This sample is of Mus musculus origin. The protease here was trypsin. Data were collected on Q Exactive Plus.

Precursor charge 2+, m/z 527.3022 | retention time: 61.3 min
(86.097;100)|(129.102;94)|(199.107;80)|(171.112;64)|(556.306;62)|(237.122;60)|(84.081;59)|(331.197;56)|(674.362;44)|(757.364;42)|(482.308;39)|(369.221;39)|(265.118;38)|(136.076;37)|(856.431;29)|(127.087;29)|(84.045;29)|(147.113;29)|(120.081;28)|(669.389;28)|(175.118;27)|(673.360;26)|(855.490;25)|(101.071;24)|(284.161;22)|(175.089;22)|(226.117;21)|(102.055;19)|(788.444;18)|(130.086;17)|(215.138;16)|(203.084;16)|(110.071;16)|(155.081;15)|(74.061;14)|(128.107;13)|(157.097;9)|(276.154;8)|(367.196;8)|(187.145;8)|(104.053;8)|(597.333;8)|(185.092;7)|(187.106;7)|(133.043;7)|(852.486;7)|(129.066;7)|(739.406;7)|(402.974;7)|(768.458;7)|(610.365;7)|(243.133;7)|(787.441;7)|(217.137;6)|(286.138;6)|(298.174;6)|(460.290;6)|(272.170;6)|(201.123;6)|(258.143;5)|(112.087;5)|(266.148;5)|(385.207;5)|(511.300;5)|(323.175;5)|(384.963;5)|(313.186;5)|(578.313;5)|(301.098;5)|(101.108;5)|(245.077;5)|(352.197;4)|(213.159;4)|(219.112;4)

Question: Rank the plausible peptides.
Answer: TPSVLPQPSK
Confidence in the match: 99%
Alternative assignments: none close

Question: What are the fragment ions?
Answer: 74.061 a_1, 84.045 immonium Q-NH3, 84.081 immonium K-NH3, 86.097 immonium L/I, 101.071 immonium Q, 101.108 immonium K, 129.102 y_1-H2O, 130.086 y_1-NH3, 147.113 y_1, 171.112 a_2, 199.107 b_2, 258.143 a_3, 266.148 internal PSV-H2O, 284.161 internal PSV, 286.138 b_3, 313.186 y_3-H2O, 331.197 y_3, 367.196 b_4-H2O, 385.207 b_4, 556.306 y_5, 669.389 y_6, 768.458 y_7, 855.490 y_8

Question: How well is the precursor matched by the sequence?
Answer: The computed m/z is 527.3006; the error is therefore +3.1 ppm.

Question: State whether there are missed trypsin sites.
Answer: It has none.